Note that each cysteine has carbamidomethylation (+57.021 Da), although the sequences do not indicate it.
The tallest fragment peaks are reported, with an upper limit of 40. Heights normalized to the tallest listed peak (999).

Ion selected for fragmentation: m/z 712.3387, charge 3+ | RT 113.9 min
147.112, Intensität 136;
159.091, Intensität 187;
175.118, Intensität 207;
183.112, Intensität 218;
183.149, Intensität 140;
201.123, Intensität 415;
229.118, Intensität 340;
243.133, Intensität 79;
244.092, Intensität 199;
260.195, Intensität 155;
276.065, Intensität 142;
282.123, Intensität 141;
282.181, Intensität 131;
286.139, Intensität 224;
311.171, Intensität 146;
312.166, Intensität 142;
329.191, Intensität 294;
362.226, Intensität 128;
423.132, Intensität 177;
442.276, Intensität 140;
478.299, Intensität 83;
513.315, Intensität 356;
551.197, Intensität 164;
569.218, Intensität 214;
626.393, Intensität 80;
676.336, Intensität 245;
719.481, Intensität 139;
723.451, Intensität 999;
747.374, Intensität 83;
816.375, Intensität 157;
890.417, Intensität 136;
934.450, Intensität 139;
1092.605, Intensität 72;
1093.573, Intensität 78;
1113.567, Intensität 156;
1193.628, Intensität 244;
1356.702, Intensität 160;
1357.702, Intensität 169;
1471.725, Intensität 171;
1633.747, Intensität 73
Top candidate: LDGAFCDYTEEDKLAFLK
Confidence: 0.99
Mods: only the fixed ones; Chemical formula: C96H143N21O32S; Monoisotopic mass: 2133.9929 Da; Intensity explained: 36%; Bond coverage: 10 of 17; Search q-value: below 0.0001; Source protein: Udp (MEDL_37939, A0A8S3SUU6); Location: 219-236; Residues the ladder does not order: L1-D2, A4-F5, T9-D12, K13-L14, A15-F16
Marked peaks:
- 201.123: a2+
- 229.118: b2+
- 1193.628: y10+
- 286.139: b3+
- 244.092: internal DGA
- 423.132: internal FCD
- 1471.725: y12+
- 1357.702: y11+ isotope
- 1356.702: y11+
- 816.375: y13++
- 260.195: y2+
- 719.481: y6+
- 147.112: y1+
- 478.299: y4+

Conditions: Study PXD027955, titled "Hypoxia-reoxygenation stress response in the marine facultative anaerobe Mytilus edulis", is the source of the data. The sample was prepared from Mytilus edulis. enzyme=trypsin. MS/MS acquired on Q Exactive.